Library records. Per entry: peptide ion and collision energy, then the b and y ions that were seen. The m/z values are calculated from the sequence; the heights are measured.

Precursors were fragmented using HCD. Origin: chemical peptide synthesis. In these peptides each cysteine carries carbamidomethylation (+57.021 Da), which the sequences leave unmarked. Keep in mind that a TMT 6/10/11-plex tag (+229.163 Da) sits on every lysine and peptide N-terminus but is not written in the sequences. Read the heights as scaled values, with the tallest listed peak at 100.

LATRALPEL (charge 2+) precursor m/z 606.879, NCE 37
132.102 | 5 (y1)
261.145 | 8 (y2)
336.224 | 37 (b4^2)
343.254 | 28 (b1)
358.197 | 100 (y3)
371.742 | 22 (b5^2)
414.291 | 67 (b2)
428.284 | 35 (b6^2)
471.281 | 6 (y4)
476.811 | 13 (b7^2)
515.339 | 10 (b3)
541.332 | 57 (b8^2)
671.440 | 5 (b4)
742.477 | 4 (b5)
799.467 | 5 (y7)
855.561 | 10 (b6)
870.504 | 26 (y8)

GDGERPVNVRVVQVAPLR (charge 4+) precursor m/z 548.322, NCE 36
175.119 | 81 (y1)
288.203 | 4 (y2)
372.696 | 40 (b5^2)
385.256 | 15 (y3)
402.219 | 57 (b2)
437.244 | 17 (b10^3)
456.293 | 22 (y4)
459.240 | 10 (b3)
470.756 | 7 (b7^2)
482.968 | 6 (y13^3)
503.290 | 10 (b12^3)
519.333 | 10 (y9^2)
527.778 | 27 (b8^2)
535.002 | 20 (y14^3)
545.976 | 22 (b13^3)
555.361 | 27 (y5)
568.867 | 5 (y10^2)
577.312 | 10 (b9^2)
578.999 | 21 (b14^3)
588.283 | 17 (b4)
597.023 | 100 (y16^3)
602.678 | 55 (b15^3)
625.888 | 22 (y11^2)
635.029 | 25 (b16^3)
635.366 | 21 (y17^3)
672.723 | 28 (b17^3)
675.422 | 14 (y12^2)
683.420 | 26 (y6)
723.949 | 89 (y13^2)
754.431 | 6 (b12^2)
782.488 | 12 (y7)
881.557 | 13 (y8)
903.513 | 9 (b15^2)

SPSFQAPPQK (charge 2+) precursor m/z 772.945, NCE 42
317.202 | 52 (b1)
376.276 | 38 (y1)
414.255 | 1 (b2)
501.287 | 21 (b3)
504.334 | 16 (y2)
601.387 | 63 (y3)
648.355 | 25 (b4)
698.440 | 100 (y4)
769.477 | 12 (y5)
776.414 | 44 (b5)
847.451 | 16 (b6)
1044.604 | 1 (y7)
1228.689 | 1 (y9)